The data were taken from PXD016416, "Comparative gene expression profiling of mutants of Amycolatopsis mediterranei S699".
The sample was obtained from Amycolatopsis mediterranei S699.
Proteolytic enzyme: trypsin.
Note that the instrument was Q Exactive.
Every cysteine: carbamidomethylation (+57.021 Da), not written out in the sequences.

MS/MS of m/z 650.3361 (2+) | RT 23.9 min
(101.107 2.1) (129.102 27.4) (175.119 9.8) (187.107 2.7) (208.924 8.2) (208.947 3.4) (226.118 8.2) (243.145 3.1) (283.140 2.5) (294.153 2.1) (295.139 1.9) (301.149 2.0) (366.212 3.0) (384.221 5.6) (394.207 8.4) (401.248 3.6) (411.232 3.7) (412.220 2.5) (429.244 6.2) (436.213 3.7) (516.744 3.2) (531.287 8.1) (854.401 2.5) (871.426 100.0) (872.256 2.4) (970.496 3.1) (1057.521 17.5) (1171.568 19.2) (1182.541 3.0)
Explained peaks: [(101.11, "a(1)+"), (175.12, "y(1)+"), (187.11, "internal-SV"), (226.12, "b(2)-NH3+"), (243.15, "b(2)+"), (283.14, "internal-NSV-H2O"), (301.15, "internal-NSV"), (401.25, "a(4)+"), (411.23, "b(4)-H2O+"), (412.22, "b(4)-NH3+"), (429.24, "b(4)+"), (436.21, "y(7)++"), (531.29, "y(4)+"), (854.40, "y(7)-NH3+"), (871.43, "y(7)+"), (970.50, "y(8)+"), (1057.52, "y(9)+"), (1171.57, "y(10)+")]
Candidate sequences:
* KNSVPQDNIER, 99%
Mods: none | Calculated mass: 1298.6579 Da | Precursor mass error: -0.2 ppm | Share of listed intensity explained: 75% | Bond coverage: 6 of 10 | Measured neutral mass: 1298.658 Da | Stretches of unproven order: P5-D7, N8-E10